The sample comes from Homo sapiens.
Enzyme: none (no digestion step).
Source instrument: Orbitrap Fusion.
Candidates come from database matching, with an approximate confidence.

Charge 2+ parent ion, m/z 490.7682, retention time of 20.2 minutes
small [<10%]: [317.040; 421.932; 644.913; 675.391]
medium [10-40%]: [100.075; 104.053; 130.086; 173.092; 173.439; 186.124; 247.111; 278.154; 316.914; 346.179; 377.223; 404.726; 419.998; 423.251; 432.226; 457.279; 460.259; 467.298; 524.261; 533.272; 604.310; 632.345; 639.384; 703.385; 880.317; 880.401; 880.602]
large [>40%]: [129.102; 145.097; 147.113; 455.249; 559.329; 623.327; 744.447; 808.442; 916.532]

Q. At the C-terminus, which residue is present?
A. That is lysine (K).

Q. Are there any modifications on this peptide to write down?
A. Yes, report oxidation on M6.

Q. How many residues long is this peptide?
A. 9 residues in total.

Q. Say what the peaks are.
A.
  147.113 y1 +K
  278.154 y2 +M
  377.223 y3 +V
  524.261 y4 +M(+15.99)
  623.327 y5 +V
  808.442 y7 +GK
  404.726 y7^2+
  455.249 y8^2+ +T
  173.092 b2 +AT
  457.279 b5 +GKV
  604.310 b6 +M(+15.99)
  703.385 b7 +V
  129.102 y1-H2O
  130.086 y1-NH3
  460.259 y4-CH4SO
  559.329 y5-CH4SO
  744.447 y7-CH4SO
  423.251 y8-CH4SO^2+
  639.384 b7-CH4SO
  145.097 a2
  675.391 a7
  186.124 internal GK
  247.111 internal VM(+15.99)
  346.179 internal VM(+15.99)V
  432.226 internal GKVM(+15.99)
  104.053 imm(M)

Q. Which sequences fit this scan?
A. ATGKVM(+15.99)VMK
ID confidence: high, 99%